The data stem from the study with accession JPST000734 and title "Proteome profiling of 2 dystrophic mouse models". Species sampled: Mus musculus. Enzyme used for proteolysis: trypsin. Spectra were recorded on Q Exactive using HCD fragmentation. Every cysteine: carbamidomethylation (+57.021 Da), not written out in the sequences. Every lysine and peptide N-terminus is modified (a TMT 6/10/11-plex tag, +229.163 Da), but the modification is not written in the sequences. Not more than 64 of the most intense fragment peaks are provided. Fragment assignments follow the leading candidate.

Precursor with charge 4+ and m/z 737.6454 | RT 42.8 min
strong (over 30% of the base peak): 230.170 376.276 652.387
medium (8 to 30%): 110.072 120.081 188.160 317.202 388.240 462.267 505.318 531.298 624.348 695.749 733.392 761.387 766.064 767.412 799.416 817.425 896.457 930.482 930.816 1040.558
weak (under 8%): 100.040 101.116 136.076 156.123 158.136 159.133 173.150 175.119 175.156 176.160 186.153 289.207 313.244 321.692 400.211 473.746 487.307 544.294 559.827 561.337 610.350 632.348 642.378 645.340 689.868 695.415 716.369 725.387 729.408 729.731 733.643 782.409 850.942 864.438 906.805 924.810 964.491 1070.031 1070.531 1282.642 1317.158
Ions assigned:
376.276 y1 +K
505.318 y2 +E
652.387 y3 +F
767.412 y4 +D
896.457 y5 +E
850.942 y10++
729.731 y12+++ +KE
317.202 b1 +S
388.240 b2 +A
531.298 b3 +E[Methyl]
632.348 b4 +T
761.387 b5 +E
559.827 b6++ +K
624.348 b7++ +E
689.868 b8++ +M
725.387 b9++ +A
782.409 b10++ +N
766.064 b14+++
487.307 y2-H2O
289.207 a1
733.392 precursor-NH3++++
120.081 F immonium
230.170 cleaved tag
733.643 precursor-NH3++++ M+1
Putative IDs:
* SAE[Methyl]TEKEMANMKEDFEK, 90%
Mass error: +1.2 ppm
Share of listed intensity explained: 59%
Bond coverage: 15 of 16
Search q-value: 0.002
Source protein: Myosin-4 (Myh4, Q5SX39)
Position in protein: 846-862
Organism: Mus musculus
Neutral mass: 2946.552 Da
Residues the ladder does not order: M11-K12